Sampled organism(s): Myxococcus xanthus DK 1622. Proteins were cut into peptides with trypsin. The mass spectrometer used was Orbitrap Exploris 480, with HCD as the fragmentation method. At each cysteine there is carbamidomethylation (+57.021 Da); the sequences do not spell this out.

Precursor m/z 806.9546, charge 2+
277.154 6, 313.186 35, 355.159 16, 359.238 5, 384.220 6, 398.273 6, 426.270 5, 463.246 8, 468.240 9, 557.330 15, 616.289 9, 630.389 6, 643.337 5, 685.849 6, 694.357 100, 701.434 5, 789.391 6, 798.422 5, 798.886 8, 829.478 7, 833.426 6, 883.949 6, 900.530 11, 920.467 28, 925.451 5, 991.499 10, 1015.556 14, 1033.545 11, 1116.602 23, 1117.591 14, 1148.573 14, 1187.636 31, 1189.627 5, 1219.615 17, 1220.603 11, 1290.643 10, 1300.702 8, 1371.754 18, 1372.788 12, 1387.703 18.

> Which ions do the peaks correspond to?
630.389 (y6) | 701.434 (y7 +A) | 829.478 (y8 +Q) | 900.530 (y9 +A) | 1015.556 (y10 +D) | 1116.602 (y11 +T) | 1187.636 (y12 +A) | 1300.702 (y13 +I) | 1371.754 (y14 +A) | 313.186 (b3 +LQA) | 426.270 (b4 +I) | 398.273 (a4)

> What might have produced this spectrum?
LQAIATDAQATAGLIR
Confidence: confident